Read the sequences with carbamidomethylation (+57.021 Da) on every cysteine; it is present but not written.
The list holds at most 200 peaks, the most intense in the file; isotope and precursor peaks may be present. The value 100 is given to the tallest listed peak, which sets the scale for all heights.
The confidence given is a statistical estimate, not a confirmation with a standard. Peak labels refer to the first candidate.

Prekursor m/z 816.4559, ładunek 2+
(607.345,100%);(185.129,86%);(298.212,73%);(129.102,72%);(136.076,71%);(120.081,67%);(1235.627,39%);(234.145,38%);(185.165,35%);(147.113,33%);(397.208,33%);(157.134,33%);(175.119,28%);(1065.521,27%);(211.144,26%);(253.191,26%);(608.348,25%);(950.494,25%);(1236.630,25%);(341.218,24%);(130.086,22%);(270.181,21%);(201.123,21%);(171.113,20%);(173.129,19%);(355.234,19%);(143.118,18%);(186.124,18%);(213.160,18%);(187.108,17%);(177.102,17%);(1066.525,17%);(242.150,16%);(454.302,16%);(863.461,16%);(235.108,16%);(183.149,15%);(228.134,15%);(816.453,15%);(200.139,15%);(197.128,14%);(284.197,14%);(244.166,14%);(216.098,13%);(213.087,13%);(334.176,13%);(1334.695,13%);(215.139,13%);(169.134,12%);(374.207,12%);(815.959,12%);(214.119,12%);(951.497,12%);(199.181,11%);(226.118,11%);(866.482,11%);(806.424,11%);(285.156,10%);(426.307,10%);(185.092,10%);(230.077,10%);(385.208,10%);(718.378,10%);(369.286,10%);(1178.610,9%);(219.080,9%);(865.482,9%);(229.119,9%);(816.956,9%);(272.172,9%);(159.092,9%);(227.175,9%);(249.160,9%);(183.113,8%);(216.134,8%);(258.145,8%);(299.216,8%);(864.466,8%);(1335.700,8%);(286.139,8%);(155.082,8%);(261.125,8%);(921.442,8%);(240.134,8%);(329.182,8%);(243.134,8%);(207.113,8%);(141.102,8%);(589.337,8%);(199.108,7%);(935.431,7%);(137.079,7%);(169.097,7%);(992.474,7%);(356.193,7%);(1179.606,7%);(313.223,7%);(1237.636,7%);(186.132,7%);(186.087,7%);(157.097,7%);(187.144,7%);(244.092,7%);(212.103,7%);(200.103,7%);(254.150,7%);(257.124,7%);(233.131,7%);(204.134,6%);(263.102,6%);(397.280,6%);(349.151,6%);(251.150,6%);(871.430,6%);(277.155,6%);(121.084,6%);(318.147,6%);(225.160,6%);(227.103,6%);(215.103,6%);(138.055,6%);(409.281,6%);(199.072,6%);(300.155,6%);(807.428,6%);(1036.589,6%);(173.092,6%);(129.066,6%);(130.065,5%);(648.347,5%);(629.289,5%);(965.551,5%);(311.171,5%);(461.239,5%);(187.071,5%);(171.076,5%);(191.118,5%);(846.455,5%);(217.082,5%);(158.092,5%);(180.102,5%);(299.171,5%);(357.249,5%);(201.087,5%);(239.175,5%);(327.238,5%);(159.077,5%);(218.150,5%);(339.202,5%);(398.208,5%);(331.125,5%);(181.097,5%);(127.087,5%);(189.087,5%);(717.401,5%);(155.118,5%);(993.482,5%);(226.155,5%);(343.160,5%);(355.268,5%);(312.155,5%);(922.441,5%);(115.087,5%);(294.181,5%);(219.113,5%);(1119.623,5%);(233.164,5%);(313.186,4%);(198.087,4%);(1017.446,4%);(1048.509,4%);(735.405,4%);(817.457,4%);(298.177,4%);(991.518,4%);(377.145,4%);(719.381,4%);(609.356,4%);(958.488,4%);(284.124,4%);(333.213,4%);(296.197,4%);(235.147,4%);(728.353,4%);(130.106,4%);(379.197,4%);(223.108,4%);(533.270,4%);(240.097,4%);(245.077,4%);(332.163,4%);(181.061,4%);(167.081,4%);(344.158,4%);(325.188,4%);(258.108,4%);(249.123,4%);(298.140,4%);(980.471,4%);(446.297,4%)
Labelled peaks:
- 147.113: y(1) +K
- 234.145: y(2) +S
- 397.208: y(3) +Y
- 607.345: y(5) +PL
- 735.405: y(6) +Q
- 863.461: y(8) +GA
- 950.494: y(9) +S
- 1065.521: y(10) +N(+0.98)
- 533.270: y(10)^2
- 1178.610: y(11) +L
- 1235.627: y(12) +G
- 1334.695: y(13) +V
- 185.129: b(2) +LA
- 298.212: b(3) +I
- 397.280: b(4) +V
- 454.302: b(5) +G
- 129.102: y(1)-H2O
- 130.086: y(1)-NH3
- 216.134: y(2)-H2O
- 379.197: y(3)-H2O
- 589.337: y(5)-H2O
- 718.378: y(6)-NH3
- 157.134: a(2)
- 369.286: a(4)
- 426.307: a(5)
- 816.453: prec^2
- 198.087: int(SGA-H2O)
- 216.098: int(SGA)
- 257.124: int(GAQ)
- 270.181: int(IVG)
- 284.197: int(AIV)
- 286.139: int(GLN(+0.98))
- 331.125: int(N(+0.98)SGA)
- 339.202: int(QPL)
- 341.218: int(AIVG)
- 344.158: int(SGAQ)
- 374.207: int(PLY)
- 385.208: int(VGLN(+0.98))
- 461.239: int(PLYS)
- 136.076: immonium Y
- 130.106: y(1)-H2O isotope
- 137.079: immonium Y isotope
- 235.147: y(2) isotope
- 299.216: b(3) isotope
- 398.208: y(3) isotope
- 608.348: y(5) isotope
- 609.356: y(5) 2nd isotope
- 719.381: y(6)-NH3 isotope
- 816.956: prec^2 isotope
- 817.457: prec^2 2nd isotope
- 864.466: y(8) isotope
- 951.497: y(9) isotope
- 1066.525: y(10) isotope
- 1179.606: y(11) isotope
- 1236.630: y(12) isotope
- 1237.636: y(12) 2nd isotope
- 1335.700: y(13) isotope
Possible peptides:
- LAIVGLN(+0.98)SGAQPLYSK, probability 99%
PTMs: deamidation on N7; Error: +2.6 ppm; Share of listed intensity explained: 47%; Backbone bonds with an ion: 12 of 15; Species: Aliivibrio salmonicida; Precursor neutral mass: 1630.897 Da

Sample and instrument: The sample was taken from Aliivibrio salmonicida LFI1238. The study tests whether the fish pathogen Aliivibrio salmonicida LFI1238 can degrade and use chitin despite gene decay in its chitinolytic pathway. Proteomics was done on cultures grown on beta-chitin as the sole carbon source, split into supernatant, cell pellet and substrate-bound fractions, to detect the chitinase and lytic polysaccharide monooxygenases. Recorded for this sample: strain: LFI1238; medium: minimal medium with 1% beta-chitin as sole carbon source; time: mid-exponential phase. The protease here was trypsin. Fragmentation was carried out by HCD, with Q Exactive as the instrument.